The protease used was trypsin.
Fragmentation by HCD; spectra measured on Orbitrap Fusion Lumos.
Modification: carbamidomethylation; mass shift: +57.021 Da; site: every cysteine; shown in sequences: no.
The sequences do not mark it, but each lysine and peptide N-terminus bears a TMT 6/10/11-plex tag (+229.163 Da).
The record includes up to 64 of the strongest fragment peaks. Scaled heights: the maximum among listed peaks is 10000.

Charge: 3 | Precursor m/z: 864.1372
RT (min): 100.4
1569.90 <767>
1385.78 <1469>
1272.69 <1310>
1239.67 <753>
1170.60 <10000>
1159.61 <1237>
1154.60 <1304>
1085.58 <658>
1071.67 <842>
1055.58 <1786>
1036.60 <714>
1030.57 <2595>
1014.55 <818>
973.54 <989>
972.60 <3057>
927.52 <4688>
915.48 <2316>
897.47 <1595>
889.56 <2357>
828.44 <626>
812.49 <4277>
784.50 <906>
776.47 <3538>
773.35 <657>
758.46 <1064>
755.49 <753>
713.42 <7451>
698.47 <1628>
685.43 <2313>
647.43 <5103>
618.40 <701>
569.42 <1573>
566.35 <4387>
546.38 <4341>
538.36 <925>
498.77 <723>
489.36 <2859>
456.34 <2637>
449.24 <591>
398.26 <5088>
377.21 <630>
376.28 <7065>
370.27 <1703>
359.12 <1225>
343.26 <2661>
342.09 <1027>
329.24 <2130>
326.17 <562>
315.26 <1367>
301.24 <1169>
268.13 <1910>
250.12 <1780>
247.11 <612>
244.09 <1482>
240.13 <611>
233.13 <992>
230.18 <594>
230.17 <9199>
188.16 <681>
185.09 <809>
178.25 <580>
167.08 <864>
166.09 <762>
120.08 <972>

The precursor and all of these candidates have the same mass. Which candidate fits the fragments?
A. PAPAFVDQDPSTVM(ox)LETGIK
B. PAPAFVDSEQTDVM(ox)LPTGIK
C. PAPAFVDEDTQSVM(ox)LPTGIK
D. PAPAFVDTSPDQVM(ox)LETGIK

The answer is A, PAPAFVDQDPSTVM(ox)LETGIK. Totals of matched b and y ions: 14 for A, 10 for B, 9 for C and 12 for D.

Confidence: 98%
Interpreted peaks: 120.08 is immonium F, 167.08 is int. PS-H2O, 185.09 is int. PS, 230.17 is cleaved tag, 240.13 is int. APA, 244.09 is int. DQ, 247.11 is int. VM(ox), 359.12 is int. DQD, 370.27 is a2, 376.28 is y1, 398.26 is b2, 489.36 is y2, 538.36 is a4, 546.38 is y3, 566.35 is b4, 647.43 is y4, 685.43 is a5, 713.42 is b5, 758.46 is y5-H2O, 776.47 is y5, 784.50 is a6, 812.49 is b6, 889.56 is y6, 927.52 is b7, 972.60 is y7-CH4SO, 1036.60 is y7, 1055.58 is b8, 1071.67 is y8-CH4SO, 1170.60 is b9